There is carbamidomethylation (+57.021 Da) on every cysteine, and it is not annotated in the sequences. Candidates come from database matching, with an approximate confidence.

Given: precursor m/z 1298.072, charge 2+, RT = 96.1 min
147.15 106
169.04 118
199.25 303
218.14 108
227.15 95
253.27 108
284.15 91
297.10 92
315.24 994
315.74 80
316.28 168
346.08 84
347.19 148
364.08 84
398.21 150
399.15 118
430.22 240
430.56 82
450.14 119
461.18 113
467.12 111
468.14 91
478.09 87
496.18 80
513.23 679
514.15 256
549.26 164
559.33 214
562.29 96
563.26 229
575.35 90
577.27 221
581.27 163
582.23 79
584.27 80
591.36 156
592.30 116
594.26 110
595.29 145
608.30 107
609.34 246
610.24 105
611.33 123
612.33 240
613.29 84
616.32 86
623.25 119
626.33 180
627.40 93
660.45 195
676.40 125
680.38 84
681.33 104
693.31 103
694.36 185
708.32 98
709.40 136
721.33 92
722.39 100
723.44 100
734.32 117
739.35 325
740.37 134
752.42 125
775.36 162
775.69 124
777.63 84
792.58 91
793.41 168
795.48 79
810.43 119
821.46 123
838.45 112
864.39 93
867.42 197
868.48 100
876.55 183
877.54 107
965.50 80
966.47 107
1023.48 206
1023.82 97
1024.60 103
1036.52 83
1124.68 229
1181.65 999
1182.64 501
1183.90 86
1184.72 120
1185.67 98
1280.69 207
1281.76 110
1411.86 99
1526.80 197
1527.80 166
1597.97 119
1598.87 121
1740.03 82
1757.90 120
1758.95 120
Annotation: y1 +K = 147.15 | y2 +A = 218.14 | y3 +P = 315.24 | y4 +D = 430.22 | y5 +E = 559.33 | y6 +T = 660.45 | y7 +D = 775.36 | y8 +T = 876.55 | y9 +F = 1023.48 | y10 +T = 1124.68 | y11 +G = 1181.65 | y11++ = 591.36 | y12 +V = 1280.69 | y13 +M = 1411.86 | y14 +D = 1526.80 | y15 +A = 1597.97 | y16 +C = 1757.90 | b2 +LL = 227.15 | b6 = 739.35 | b7 +V = 838.45 | b10 +CAD = 1184.72 | b6-H2O = 721.33 | b6-NH3 = 722.39 | b7-NH3 = 821.46 | a2 = 199.25 | a7 = 810.43 | b6 13C = 740.37 | y8 13C = 877.54 | y11 13C = 1182.64 | b10 13C = 1185.67 | y12 13C = 1281.76 | y14 13C = 1527.80 | y15 13C = 1598.87 | y16 13C = 1758.95
Best candidate: LLN(-17.03)NWDVCADMVGTFTDTEDPAK
Confidence: very weak
Also possible: LLNN(-17.03)WDVCADMVGTFTDTEDPAK (very weak)
These differ only in where the modification sits.

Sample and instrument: Proteins were cut into peptides with trypsin. Peptides were fragmented with HCD. Fragment m/z values are accurate only to about 0.5.